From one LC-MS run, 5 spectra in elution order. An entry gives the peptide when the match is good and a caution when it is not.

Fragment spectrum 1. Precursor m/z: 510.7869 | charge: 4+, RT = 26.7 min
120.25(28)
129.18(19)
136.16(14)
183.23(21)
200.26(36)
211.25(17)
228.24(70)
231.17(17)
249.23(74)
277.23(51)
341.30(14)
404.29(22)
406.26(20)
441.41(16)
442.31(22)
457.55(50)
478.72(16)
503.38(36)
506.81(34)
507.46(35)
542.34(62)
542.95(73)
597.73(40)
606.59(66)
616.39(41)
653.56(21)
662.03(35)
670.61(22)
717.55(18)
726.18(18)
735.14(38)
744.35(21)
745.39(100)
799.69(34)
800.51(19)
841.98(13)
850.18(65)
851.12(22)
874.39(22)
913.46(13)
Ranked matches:
1. LNITEEQQAVLNRKGPTK at M+1 0.99
Modified residues: none
Theoretical neutral mass: 2038.1171 Da
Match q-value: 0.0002
Source protein: Echinoderm microtubule-associated protein-like 1 (Eml1, Q05BC3)
Species: Mus musculus
Neutral mass: 2039.118 Da (M+1 peak)
Stretches of unproven order: L1-N2, L11-K18
Peak annotations:
- y8, 913.46
- y8 2+, 457.55
- y9 2+, 506.81
- y10 2+, 542.34
- y11 2+, 606.59
- y12 2+, 670.61
- y13 2+, 735.14
- y14 2+, 799.69
- y15 2+, 850.18
- b2, 228.24
- b3, 341.30
- b4, 442.31
- b8 2+, 478.72
- y1-H2O, 129.18
- y2-NH3, 231.17
- b2-NH3, 211.25
- a2, 200.26

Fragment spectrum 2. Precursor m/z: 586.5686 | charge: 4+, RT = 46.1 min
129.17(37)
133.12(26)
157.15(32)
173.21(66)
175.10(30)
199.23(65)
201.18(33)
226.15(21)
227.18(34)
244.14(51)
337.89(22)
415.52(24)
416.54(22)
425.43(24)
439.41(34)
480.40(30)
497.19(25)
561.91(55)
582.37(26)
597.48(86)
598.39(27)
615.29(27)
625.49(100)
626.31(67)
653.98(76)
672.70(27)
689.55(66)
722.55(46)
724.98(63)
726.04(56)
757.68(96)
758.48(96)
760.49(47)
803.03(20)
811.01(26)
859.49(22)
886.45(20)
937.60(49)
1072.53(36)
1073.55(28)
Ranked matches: none found
Neutral mass: 2342.245 Da

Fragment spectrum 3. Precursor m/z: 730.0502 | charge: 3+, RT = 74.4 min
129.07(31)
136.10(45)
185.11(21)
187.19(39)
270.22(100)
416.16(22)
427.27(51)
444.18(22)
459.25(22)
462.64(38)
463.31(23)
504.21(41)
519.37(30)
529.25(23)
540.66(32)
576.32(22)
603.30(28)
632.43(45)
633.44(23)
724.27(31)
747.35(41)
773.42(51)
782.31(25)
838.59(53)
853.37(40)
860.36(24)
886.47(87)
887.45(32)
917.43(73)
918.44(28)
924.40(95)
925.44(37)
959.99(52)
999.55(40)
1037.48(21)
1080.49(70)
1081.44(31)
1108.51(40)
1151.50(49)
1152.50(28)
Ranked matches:
1. (carb)-IINEPTAAALAYGLDKGTGNR 0.35
2. another sequence or form 0.65
Neutral mass: 2187.129 Da
Peak annotations:
- y5, 504.21
- y6, 632.43
- y7, 747.35
- y8, 860.36
- y9, 917.43
- y9 2+, 459.25
- y10, 1080.49
- y10 2+, 540.66
- y11, 1151.50
- y11 2+, 576.32
- y17 2+, 838.59
- y19 2+, 959.99
- b2, 270.22
- b7, 782.31
- b8, 853.37
- b9, 924.40
- b10, 1037.48
- b10 2+, 519.37
- b11, 1108.51
- a1, 129.07
- parent-H2O 3+, 724.27
- immonium Y, 136.10
- y6 isotope, 633.44
- y9 isotope, 918.44
- b9 isotope, 925.44
- y10 isotope, 1081.44
- y11 isotope, 1152.50

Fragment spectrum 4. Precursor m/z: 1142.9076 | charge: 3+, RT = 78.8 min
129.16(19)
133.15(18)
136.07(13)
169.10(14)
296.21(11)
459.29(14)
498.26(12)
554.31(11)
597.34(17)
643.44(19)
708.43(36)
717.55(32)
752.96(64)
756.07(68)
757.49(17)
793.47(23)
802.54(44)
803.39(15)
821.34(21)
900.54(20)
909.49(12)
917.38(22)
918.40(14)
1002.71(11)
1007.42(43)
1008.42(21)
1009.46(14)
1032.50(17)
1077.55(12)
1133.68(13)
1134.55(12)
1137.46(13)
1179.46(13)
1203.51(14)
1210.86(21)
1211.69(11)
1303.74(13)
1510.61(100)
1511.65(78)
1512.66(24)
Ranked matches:
1. KTAEDYLGEPVTEAVITVPAYFN(deam)DAQRQATK 0.75
2. KTAEDYLGEPVTEAVITVPAYFNDAQRQ(deam)ATK 0.05
3. KTAEDYLGEPVTEAVITVPAYFNDAQ(deam)RQATK 0.05
4. another sequence or form 0.15
Neutral mass: 3425.701 Da
Peak annotations, taking the likeliest candidate:
- y8, 917.38
- y8 2+, 459.29
- y9, 1032.50
- y10, 1179.46
- y13, 1510.61
- y13 2+, 756.07
- y22 2+, 1210.86
- y24 2+, 1303.74
- b7, 821.34
- b11, 1203.51
- b13 2+, 717.55
- b14 2+, 752.96
- b17 2+, 909.49
- y1-H2O, 129.16
- b6 or y19 3+, 708.43
- b15-H2O 2+ or a7, 793.47
- y7 or b15 2+, 802.54
- b17-H2O 2+ or y8-NH3, 900.54
- b9 or b19 2+, 1007.42
- immonium Y, 136.07
- y8 isotope, 918.40
- y13 isotope, 1511.65

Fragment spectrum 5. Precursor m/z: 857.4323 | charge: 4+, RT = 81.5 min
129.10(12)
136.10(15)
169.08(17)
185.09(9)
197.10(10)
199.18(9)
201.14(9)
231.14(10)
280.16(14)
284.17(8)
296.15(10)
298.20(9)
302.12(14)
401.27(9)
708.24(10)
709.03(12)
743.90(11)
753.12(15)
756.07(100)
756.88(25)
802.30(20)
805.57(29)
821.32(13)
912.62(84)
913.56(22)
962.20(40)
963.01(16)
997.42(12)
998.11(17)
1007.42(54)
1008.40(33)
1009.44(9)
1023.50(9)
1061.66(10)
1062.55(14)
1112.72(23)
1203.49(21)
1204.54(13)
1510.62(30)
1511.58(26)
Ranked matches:
1. KTAEDYLGEPVTEAVITVPAYFN(deam)DAQRQATK 0.55
2. KTAEDYLGEPVTEAVITVPAYFNDAQ(deam)RQATK 0.10
3. KTAEDYLGEPVTEAVITVPAYFNDAQRQ(deam)ATK 0.10
4. another sequence or form 0.25
Neutral mass: 3425.700 Da
Peak annotations, taking the likeliest candidate:
- y13, 1510.62
- y13 2+, 756.07
- y14 2+, 805.57
- y16 2+, 912.62
- y17 2+, 962.20
- y18 2+, 997.42
- y20 2+, 1112.72
- b6, 708.24
- b7, 821.32
- b11, 1203.49
- b14 2+, 753.12
- y1-H2O, 129.10
- y2-NH3, 231.14
- b3-NH3, 284.17
- y3-NH3 or y5 2+, 302.12
- y7 or b15 2+, 802.30
- b9 or b19 2+, 1007.42
- immonium Y, 136.10
- b11 isotope, 1204.54
- y13 isotope, 1511.58

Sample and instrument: The peptides come from proteins digested with trypsin. Spectra were recorded on Orbitrap Fusion using HCD fragmentation. Fragment masses are of low resolution, good to about 0.5 m/z.